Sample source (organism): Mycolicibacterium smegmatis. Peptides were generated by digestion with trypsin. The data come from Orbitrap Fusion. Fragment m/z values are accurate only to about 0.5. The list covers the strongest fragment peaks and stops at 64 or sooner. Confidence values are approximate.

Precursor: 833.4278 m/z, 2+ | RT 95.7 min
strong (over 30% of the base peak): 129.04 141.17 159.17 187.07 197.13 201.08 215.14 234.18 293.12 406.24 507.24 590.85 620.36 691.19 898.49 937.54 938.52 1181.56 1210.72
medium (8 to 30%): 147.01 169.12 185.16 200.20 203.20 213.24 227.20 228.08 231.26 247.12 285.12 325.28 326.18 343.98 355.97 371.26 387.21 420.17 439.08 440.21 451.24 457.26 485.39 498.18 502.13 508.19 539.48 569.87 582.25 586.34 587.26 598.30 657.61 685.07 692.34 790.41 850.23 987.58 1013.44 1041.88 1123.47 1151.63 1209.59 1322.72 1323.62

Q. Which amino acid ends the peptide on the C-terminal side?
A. That is lysine (K).

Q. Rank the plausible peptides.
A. LTEGDNVFVALSWSK
Assignment confidence: high

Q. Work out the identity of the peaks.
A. y1-H2O = 129.04 | y1 = 147.01 | immonium W = 159.17 | a2 = 187.07 | b2-H2O = 197.13 | b2 = 215.14 | y2 = 234.18 | b3-H2O = 326.18 | y3 = 420.17 | b5-H2O = 498.18 | y4 = 507.24 | y4 M+1 = 508.19 | y5 = 620.36 | y6 = 691.19 | y6 M+1 = 692.34 | y7 = 790.41 | y8 = 937.54 | y8 M+1 = 938.52 | y12 = 1322.72 | y12 M+1 = 1323.62